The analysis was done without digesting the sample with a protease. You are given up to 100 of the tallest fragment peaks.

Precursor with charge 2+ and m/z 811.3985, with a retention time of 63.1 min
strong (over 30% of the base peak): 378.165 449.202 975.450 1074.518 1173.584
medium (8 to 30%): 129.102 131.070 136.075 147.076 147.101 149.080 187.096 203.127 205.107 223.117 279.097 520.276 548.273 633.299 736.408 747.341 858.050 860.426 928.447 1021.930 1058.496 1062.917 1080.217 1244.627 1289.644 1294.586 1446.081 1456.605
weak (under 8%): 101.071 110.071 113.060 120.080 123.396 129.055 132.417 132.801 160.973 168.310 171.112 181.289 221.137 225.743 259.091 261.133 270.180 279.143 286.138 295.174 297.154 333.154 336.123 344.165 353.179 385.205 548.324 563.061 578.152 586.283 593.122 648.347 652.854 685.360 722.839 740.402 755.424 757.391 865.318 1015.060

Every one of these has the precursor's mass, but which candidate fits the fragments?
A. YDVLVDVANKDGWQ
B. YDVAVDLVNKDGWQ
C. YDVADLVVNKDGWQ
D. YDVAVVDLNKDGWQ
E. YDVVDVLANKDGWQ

D, namely YDVAVVDLNKDGWQ. Ion matches (b and y): 8 for A, 12 for B, 10 for C, 14 for D and 8 for E.

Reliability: 99%
Peak identities: imm. Q = 101.071 | imm. Y = 136.075 | y1 = 147.076 | int VA = 171.112 | int VAV = 270.180 | b2 = 279.097 | int DVA = 286.138 | y2 = 333.154 | b3 = 378.165 | int DVAV = 385.205 | b4 = 449.202 | a5 = 520.276 | b5 = 548.273 | y5 = 633.299 | y6 = 747.341 | y7 = 860.426 | y8 = 975.450 | y9 = 1074.518 | y10 = 1173.584 | y11 = 1244.627 | b12 = 1289.644